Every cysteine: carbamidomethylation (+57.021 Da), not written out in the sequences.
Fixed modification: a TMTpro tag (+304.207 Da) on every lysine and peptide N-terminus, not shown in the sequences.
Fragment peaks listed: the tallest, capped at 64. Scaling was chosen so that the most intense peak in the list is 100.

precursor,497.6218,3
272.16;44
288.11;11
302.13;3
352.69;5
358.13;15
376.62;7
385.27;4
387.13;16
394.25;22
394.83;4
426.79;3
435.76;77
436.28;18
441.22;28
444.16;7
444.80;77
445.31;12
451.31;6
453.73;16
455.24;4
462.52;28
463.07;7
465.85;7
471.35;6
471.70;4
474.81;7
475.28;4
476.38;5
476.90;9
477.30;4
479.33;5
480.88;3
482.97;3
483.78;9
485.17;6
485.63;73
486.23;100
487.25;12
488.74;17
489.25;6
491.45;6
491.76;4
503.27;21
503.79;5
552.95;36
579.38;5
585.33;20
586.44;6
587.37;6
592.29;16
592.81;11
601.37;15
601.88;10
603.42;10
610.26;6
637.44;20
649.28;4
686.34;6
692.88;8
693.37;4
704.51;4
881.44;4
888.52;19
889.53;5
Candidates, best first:
#1 QGITTTVVDPR - near certain
Mods: only the fixed ones; Elemental formula: C58[13C]7H112N16[15N]2O21; Precursor mass error: +0.7 ppm; Backbone bonds with an ion: 7 of 10; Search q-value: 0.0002; Neutral mass: 1489.844 Da; Residues the ladder does not order: Q1-I3, P10-R11
Fragment ions: y2 = 272.16, y3 = 387.13, y7++ or b5-H2O++ = 394.25, y8-H2O++ = 435.76, y8++ = 444.80, b6++ = 453.73, y4 = 486.23, y4 13C = 487.25, b7++ = 503.27, b8++ = 552.95, y5 = 585.33, b9-H2O++ = 601.37, b3 = 603.42, y6 = 686.34, b4 = 704.51, y8 = 888.52

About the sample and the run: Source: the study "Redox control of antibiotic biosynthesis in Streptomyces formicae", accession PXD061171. Species sampled: Streptomyces formicae. Conditions of this sample: material: whole-cell biomass; medium: SFM agar; time: 5 days growth. Digest: trypsin. Mass spectrometer: Orbitrap Eclipse. Fragmentation method: CID. Fragments were measured at unit resolution, so match them within 0.5 m/z.